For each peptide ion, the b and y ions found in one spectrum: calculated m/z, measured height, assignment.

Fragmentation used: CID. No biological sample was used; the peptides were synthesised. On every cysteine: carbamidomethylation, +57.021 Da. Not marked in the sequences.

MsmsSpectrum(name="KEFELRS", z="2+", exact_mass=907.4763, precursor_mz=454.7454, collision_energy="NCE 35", mz=[258.145,262.151,375.235,402.224,405.213,504.278,534.256,647.340,651.346,780.389], intensity=[600,400,3899,1100,600,1300,1100,100,8701,10000], label=["b2+","y2+","y3+","b6++","b3+","y4+","b4+","b5+","y5+","y6+"])

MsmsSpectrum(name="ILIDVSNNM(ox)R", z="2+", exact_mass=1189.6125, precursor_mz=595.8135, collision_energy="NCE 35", mz=[175.119,227.175,322.154,340.259,368.674,436.197,455.286,482.729,539.271,550.240,554.355,637.272,641.387,736.341,755.430,851.368,869.473,964.452,1016.508,1077.536], intensity=[100,3101,500,900,400,1200,1600,7598,800,2900,3401,10000,700,3201,300,7500,200,6802,300,200], label=["y1+","b2+","y2+","b3+","y6++","y3+","b4+","y8++","y9++","y4+","b5+","y5+","b6+","y6+","b7+","y7+","b8+","y8+","b9+","y9+"])

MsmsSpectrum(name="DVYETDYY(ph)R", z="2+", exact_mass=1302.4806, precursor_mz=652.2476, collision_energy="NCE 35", mz=[215.103,378.166,418.149,463.668,507.209,545.200,581.212,594.734,608.256,696.239,723.283,797.287,886.346,926.329,1089.392,1129.376], intensity=[700,1100,900,100,1700,10000,1400,500,1500,2500,600,5400,500,2900,3201,200], label=["b2+","b3+","y2+","y6++","b4+","y7++","y3+","y8++","b5+","y4+","b6+","y5+","b7+","y6+","y7+","b8+"])

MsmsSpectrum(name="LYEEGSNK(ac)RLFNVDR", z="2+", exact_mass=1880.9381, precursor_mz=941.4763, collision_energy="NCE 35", mz=[277.155,290.146,389.214,406.197,503.257,535.240,545.312,602.333,616.817,645.849,650.326,674.360,679.293,690.351,738.881,747.373,763.410,793.336,796.907,803.403,854.420,884.934,919.511,963.442,1119.543,1232.627,1379.695,1476.755,1493.738,1592.807,1707.834], intensity=[100,200,400,100,1200,200,400,400,200,300,1700,10000,200,100,6899,200,2500,100,200,1000,100,500,600,200,1500,600,1000,100,500,500,7998], label=["b2+","y2+","y3+","b3+","y4+","b4+","y8++","y9++","b10++","y10++","y5+","y11++","b6+","b11++","y12++","b12++","y6+","b7+","b13++","y13++","b14++","y14++","y7+","b8+","b9+","b10+","b11+","y12+","b12+","b13+","b14+"])

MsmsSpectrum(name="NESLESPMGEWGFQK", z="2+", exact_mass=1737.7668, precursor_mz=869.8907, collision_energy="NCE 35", mz=[275.171,331.125,422.240,426.206,444.209,479.261,491.726,540.253,573.251,648.290,660.284,665.341,704.832,748.348,757.336,794.383,812.869,851.405,888.377,945.398,982.445,1074.441,1079.498,1166.530,1260.520,1295.573,1408.657,1464.610,1495.689,1592.669], intensity=[300,300,700,1100,400,2000,300,200,2300,300,2200,3301,300,2400,300,1000,1200,10000,700,300,300,2500,7798,8999,1899,3601,1100,700,900,1400], label=["y2+","b3+","y3+","y7++","b4+","y4+","y8++","y9++","b5+","y11++","b6+","y5+","y12++","y13++","b7+","y6+","y14++","y7+","b8+","b9+","y8+","b10+","y9+","y10+","b11+","y11+","y12+","b13+","y13+","b14+"])

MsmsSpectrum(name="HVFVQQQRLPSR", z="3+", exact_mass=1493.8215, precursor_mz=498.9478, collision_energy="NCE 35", mz=[237.135,472.288,483.271,506.786,556.320,629.854,660.862,679.389], intensity=[1100,100,200,100,400,10000,200,3101], label=["b2+","y4+","b4+","y8++","y9++","y10++","b11++","y11++"])

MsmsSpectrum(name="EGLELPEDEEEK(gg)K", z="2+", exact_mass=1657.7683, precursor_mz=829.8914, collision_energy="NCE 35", mz=[300.155,389.251,429.198,518.293,542.282,559.254,615.796,647.336,680.317,736.859,765.370,768.377,776.378,883.404,891.405,1020.448,1117.501,1141.490,1230.585,1270.532,1359.627,1512.670], intensity=[200,400,600,300,800,1000,900,300,300,400,500,200,800,200,400,200,10000,100,1300,200,200,300], label=["b3+","y2+","b4+","y3+","b5+","y8++","y9++","y4+","y10++","y11++","y12++","b7+","y5+","b8+","y6+","y7+","y8+","b10+","y9+","b11+","y10+","b12+"])